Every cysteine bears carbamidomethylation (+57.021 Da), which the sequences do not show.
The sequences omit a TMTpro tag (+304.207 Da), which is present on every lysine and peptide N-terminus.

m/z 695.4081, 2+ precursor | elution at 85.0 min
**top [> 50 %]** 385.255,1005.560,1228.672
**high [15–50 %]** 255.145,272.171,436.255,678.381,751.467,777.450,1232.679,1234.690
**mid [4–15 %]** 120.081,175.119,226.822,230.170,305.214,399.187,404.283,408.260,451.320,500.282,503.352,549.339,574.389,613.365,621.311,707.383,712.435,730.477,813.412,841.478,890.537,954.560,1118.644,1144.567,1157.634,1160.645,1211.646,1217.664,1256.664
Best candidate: MLEVLDIPR
Match confidence: 99%
Lower-ranked matches: none in contention
Monoisotopic mass: 1388.8022 Da; Error: -0.4 ppm; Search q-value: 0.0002; Observed mass: 1388.802 Da; Residues the ladder does not order: none
Peaks accounted for: 175.119 y1; 255.145 y2-NH3; 272.171 y2; 305.214 tag ion; 385.255 y3; 408.260 a1; 436.255 b1; 500.282 y4; 549.339 b2; 613.365 y5; 678.381 b3; 712.435 y6; 777.450 b4; 841.478 y7; 890.537 b5; 954.560 y8; 1005.560 b6; 1118.644 b7

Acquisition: Digest: trypsin. MS instrument: Orbitrap Fusion Lumos.